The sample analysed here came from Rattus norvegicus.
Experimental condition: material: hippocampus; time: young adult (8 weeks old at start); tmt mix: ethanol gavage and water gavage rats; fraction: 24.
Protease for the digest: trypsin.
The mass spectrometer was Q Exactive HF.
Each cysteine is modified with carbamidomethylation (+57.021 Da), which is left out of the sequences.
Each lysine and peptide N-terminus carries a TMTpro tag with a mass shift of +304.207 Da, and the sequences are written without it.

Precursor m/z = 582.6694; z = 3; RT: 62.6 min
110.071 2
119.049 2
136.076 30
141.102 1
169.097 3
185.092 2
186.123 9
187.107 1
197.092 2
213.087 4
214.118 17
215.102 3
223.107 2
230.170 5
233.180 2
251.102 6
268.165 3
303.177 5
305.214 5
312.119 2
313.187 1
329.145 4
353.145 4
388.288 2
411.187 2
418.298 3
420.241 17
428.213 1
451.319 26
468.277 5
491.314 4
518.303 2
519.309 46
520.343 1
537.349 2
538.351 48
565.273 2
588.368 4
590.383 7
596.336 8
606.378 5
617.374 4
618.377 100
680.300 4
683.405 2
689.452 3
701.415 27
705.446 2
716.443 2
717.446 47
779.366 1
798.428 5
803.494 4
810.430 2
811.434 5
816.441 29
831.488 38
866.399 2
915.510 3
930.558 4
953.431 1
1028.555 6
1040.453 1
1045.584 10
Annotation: y1 (451.319), y2 (538.351), y3 (701.415), y4 (816.441), y5 (915.510), b1 (420.241), b2 (519.309), b3 (618.377), b4 (717.446), b5 (831.488), b6 (930.558), b7 (1045.584), y2-H2O (520.343), y3-H2O (683.405), y4-H2O (798.428), b7-NH3 (1028.555), a2 (491.314), a3 (590.383), a4 (689.452), a5 (803.494), int VN-CO (186.123), int VD-CO (187.107), int VN (214.118), int VD (215.102), int YS-CO (223.107), int YS (251.102), int VVN (313.187), int NVD (329.145), int VNVD (428.213), imm(Y) (136.076), intact tag (305.214)
Ranking:
1. DVVVNVDYSK, probability 0.99
Mods: only the fixed ones; Chemical formula: C66[13C]14H130N14[15N]4O24; Mass error: +0.4 ppm; Intensity explained: 84%; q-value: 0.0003; Order not shown by the fragments: none